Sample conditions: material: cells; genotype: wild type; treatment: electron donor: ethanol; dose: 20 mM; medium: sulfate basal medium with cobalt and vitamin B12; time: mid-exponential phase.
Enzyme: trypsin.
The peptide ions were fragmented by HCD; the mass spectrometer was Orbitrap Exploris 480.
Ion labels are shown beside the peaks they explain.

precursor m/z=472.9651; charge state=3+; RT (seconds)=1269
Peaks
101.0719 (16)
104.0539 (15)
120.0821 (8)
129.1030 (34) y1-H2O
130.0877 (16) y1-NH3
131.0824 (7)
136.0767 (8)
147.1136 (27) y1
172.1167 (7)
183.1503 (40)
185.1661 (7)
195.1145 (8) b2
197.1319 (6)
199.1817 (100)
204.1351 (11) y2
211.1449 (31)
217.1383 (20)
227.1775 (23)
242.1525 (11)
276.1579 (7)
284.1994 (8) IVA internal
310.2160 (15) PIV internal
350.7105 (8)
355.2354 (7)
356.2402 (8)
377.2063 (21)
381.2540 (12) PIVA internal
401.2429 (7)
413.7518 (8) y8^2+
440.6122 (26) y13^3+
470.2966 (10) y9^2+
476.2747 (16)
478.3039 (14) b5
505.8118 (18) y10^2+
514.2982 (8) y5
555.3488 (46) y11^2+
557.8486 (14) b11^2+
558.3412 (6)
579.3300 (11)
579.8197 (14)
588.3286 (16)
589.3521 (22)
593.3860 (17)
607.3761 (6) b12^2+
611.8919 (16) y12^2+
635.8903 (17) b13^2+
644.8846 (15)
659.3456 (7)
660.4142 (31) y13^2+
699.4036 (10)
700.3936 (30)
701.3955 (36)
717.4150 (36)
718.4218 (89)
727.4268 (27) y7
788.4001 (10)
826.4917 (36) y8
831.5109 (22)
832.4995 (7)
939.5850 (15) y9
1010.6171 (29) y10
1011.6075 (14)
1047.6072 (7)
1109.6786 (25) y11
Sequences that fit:
* PPIVAIVGRPNVGK: 99%
PTMs: none; Calculated monoisotopic mass: 1415.8613 Da; Matched intensity: 39%; Bonds covered: 11 of 13; Observed mass: 1415.873 Da
Probable second peptide in the scan: LIQLVTEK (2+), giving b2 227.1775, y2 276.1579, b3 355.2354, y3 377.2063, y4 476.2747, y6 717.4150